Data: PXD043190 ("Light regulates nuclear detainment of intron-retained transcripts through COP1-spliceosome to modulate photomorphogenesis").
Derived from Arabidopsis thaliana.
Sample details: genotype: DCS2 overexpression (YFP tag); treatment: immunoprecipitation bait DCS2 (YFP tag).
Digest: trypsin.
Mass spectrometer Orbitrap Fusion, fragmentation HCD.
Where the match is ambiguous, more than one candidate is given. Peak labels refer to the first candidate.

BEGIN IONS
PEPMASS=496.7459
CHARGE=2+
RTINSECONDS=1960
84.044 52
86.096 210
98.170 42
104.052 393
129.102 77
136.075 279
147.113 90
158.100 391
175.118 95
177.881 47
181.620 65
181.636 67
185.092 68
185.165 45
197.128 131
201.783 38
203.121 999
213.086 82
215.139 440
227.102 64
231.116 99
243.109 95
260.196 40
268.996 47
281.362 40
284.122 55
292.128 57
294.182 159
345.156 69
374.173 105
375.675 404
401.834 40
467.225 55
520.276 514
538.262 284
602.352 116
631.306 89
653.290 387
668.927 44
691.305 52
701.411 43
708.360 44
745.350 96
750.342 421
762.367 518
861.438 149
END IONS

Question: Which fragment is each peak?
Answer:
y1: 147.113
y2: 294.182
y4: 520.276
y6: 762.367
y7: 861.438
b2: 231.116
b3: 345.156
y1-H2O: 129.102
y5-NH3: 631.306
y6-NH3: 745.350
a2: 203.121
int. PE: 227.102
int. NQ: 243.109
int. PEF: 374.173
immonium E-H2O: 84.044
immonium M: 104.052

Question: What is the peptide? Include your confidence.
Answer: MVNQPEFK (99%)

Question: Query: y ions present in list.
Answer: y1, y2, y4, y6 and y7.

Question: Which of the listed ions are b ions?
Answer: b2 and b3.